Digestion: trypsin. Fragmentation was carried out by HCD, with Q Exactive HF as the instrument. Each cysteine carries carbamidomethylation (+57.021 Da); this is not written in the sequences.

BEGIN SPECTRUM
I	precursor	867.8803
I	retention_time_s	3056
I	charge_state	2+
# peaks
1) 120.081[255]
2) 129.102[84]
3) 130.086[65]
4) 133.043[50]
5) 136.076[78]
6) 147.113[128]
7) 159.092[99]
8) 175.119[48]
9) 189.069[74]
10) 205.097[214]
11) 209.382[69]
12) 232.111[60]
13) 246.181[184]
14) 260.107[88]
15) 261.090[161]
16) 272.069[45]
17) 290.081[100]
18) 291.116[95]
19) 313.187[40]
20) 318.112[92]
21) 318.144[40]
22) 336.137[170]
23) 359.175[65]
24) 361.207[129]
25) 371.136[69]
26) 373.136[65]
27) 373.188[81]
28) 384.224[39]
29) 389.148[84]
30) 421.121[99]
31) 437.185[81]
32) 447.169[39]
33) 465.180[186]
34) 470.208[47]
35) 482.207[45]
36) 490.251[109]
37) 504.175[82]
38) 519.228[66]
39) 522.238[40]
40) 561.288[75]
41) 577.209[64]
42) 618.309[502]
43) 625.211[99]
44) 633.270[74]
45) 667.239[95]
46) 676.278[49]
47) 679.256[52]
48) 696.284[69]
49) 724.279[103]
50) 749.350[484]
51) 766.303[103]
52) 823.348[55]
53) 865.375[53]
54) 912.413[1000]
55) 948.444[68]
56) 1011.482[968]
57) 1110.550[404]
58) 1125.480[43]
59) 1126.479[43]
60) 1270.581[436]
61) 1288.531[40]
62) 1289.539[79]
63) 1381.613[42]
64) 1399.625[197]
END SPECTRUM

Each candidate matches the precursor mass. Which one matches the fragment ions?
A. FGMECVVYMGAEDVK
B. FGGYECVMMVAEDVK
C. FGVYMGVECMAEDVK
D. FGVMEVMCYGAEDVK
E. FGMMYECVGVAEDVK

FGMECVVYMGAEDVK (A).

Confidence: high
Identified fragments: immonium F = 120.081; y1-H2O = 129.102; y1-NH3 = 130.086; immonium C(cam) = 133.043; immonium Y = 136.076; y1 = 147.113; int. GM = 189.069; b2 = 205.097; int. CV-CO = 232.111; y2 = 246.181; int. CV = 260.107; int. ME = 261.090; int. EC-H2O = 272.069; int. EC = 290.081; int. GME = 318.112; b3 = 336.137; int. CVV = 359.175; y3 = 361.207; int. ECV-H2O = 371.136; int. GAED = 373.136; int. ECV = 389.148; int. MEC = 421.121; a4 = 437.185; b4-H2O = 447.169; b4 = 465.180; y4 = 490.251; int. CVVY = 522.238; y5 = 561.288; y6 = 618.309; b5 = 625.211; a6 = 696.284; b6 = 724.279; y7 = 749.350; b7 = 823.348; y8 = 912.413; y9 = 1011.482; y10 = 1110.550; y11 = 1270.581; y12-H2O = 1381.613; y12 = 1399.625